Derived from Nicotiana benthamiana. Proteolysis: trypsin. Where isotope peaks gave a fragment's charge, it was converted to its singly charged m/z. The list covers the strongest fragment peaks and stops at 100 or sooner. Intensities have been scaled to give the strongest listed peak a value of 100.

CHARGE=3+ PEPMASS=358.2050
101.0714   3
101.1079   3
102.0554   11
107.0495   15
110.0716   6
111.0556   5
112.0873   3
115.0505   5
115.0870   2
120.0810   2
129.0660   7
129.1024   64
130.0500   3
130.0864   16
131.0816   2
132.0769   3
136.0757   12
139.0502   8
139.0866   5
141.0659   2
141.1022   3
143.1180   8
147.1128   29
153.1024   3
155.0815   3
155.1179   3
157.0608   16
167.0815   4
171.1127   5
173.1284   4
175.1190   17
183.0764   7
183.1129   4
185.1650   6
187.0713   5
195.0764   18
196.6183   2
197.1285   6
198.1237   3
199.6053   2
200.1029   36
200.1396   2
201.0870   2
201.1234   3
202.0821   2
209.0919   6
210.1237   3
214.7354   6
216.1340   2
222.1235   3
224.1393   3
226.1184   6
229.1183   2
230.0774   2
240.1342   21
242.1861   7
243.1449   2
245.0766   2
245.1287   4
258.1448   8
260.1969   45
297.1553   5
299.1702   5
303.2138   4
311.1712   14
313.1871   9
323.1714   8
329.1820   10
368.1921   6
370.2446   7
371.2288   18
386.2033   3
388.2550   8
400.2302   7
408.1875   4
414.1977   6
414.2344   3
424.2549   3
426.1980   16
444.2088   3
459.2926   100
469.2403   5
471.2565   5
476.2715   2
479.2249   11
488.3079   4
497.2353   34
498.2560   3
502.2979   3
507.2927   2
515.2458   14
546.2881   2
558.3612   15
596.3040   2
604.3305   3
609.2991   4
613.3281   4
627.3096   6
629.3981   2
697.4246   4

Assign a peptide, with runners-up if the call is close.
EKGEAVAQLK [99%]

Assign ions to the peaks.
101.07: imm(Q), 101.11: imm(K), 102.06: a1, 129.10: y1-18, 130.09: y1-17, 143.12: AV-28 internal, 147.11: y1, 171.11: AV internal, 183.08: EA-18 internal, 187.07: GE internal, 200.10: AQ internal, 201.09: EA internal, 240.13: b2-18, 242.19: y2-18, 258.14: b2, 260.20: y2, 297.16: b3-18, 299.17: VAQ internal, 313.19: AQL internal, 370.24: y3-18, 371.23: y3-17, 386.20: KGEA internal, 388.26: y3, 426.20: b4-18, 444.21: b4, 459.29: y4, 497.24: b5-18, 515.25: b5, 558.36: y5, 596.30: b6-18, 629.40: y6